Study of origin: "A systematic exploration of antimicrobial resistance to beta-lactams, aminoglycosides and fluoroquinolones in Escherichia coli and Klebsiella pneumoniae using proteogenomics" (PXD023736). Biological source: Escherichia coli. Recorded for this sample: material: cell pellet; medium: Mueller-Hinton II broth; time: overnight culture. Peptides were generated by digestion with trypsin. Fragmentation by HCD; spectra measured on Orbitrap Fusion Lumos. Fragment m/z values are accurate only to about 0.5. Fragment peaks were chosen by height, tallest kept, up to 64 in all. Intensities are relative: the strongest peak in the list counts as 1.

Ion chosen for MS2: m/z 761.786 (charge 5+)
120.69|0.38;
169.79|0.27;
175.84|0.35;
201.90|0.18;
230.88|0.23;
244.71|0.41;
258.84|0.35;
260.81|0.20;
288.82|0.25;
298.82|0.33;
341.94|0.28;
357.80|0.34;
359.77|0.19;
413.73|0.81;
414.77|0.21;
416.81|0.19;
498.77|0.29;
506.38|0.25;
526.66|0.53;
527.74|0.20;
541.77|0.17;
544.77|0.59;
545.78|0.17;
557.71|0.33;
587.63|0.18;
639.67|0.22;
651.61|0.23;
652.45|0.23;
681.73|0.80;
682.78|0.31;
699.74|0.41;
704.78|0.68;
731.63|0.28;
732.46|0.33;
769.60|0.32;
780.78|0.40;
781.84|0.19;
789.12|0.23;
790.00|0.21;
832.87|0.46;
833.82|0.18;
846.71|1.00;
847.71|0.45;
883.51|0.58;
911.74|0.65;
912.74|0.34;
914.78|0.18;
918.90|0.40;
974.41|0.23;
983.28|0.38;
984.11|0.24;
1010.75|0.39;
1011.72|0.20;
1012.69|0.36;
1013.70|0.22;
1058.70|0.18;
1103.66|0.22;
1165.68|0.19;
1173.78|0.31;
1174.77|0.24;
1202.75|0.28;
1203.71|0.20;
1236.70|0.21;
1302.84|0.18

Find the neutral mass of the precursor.
Take the m/z, subtract 1.00728, multiply what remains by 5, and you get 3803.894 Da.

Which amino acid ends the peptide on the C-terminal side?
Residue: arginine (R).

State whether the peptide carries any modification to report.
Yes, the following: carbamidomethylation on C10 and carbamidomethylation on C23.

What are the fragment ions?
544.77 = y5+, 681.73 = y6+, 780.78 = y7+, 911.74 = y8+, 1010.75 = y9+, 1173.78 = y10+, 587.63 = y10++, 651.61 = y12++, 789.12 = y14++, 832.87 = y15++, 918.90 = y17++, 983.28 = y18++, 541.77 = b5+, 699.74 = b7+, 846.71 = b8+, 1103.66 = b10+, 1202.75 = b11+, 526.66 = y5-H2O+, 974.41 = y18-H2O++, 527.74 = y5-H2O+ iso1, 545.78 = y5+ iso1, 682.78 = y6+ iso1, 781.84 = y7+ iso1, 847.71 = b8+ iso1, 912.74 = y8+ iso1, 1011.72 = y9+ iso1, 1174.77 = y10+ iso1, 1203.71 = b11+ iso1

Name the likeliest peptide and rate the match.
{"KLAEVTGFPC(+57.02)VPAEDLIEATSDC(+57.02)GAYVMVHGALKR": "probable, 90%"}

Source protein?
Aspartate ammonia-lyase (aspA, Q8XDS0), residues 252 to 286.

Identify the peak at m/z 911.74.
The peak at m/z 911.74 is y8+: the last 8 residues (MVHGALKR), charge 1+.

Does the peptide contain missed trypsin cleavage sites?
The sequence shows 2: after K1 and K34.